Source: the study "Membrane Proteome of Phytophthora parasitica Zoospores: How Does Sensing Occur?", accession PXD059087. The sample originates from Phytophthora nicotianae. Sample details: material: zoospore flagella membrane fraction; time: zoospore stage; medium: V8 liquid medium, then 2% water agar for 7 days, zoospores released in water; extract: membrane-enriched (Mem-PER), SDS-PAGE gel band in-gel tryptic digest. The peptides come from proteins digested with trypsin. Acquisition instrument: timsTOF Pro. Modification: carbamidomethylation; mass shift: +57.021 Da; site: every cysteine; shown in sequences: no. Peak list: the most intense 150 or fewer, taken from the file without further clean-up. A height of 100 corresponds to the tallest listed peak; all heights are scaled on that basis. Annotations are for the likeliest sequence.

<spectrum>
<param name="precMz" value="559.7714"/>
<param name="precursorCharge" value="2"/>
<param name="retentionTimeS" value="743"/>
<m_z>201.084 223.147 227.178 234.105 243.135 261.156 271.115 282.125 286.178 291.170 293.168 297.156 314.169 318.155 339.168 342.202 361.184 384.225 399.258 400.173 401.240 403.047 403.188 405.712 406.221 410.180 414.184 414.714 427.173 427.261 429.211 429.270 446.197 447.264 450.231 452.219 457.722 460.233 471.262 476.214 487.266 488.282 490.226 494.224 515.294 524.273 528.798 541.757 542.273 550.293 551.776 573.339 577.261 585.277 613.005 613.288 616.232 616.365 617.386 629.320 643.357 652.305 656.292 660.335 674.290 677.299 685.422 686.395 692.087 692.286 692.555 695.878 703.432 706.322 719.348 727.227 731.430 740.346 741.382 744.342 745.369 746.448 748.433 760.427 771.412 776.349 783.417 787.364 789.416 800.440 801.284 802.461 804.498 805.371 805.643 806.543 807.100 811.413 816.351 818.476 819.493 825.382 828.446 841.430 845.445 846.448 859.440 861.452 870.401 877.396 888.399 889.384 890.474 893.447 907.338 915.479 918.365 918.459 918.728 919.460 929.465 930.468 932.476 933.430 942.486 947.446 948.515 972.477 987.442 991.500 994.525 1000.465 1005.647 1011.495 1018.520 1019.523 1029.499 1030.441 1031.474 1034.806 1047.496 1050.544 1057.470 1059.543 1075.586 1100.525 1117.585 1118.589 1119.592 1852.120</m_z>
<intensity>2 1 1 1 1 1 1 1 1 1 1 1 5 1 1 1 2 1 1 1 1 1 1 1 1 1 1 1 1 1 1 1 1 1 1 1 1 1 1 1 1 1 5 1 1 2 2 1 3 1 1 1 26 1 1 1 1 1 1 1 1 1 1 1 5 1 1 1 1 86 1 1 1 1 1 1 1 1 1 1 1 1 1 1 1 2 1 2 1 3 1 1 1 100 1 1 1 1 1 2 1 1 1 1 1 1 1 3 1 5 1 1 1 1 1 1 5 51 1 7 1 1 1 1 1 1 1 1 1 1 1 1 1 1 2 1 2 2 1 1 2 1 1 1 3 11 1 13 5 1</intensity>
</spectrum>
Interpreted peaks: 361.184 y_3, 490.226 y_4, 577.261 y_5, 692.286 y_6, 805.371 y_7, 403.188 y_7++, 918.459 y_8, 1047.496 y_9, 201.084 b_2, 314.169 b_3, 427.261 b_4, 542.273 b_5, 629.320 b_6, 787.364 y_7-H2O, 1029.499 y_9-H2O, 524.273 b_5-H2O, 740.346 b_7-H2O, 286.178 a_3, 399.258 a_4, 227.178 int(IL), 243.135 int(EI), 342.202 int(ILD), 919.460 y_8 isotope
What it could be:
* AEILDSEGER (99%)
Mods: none; Monoisotopic mass: 1117.5251 Da; Error: +2.8 ppm; Share of listed intensity explained: 69%; Bond coverage: 7 of 9; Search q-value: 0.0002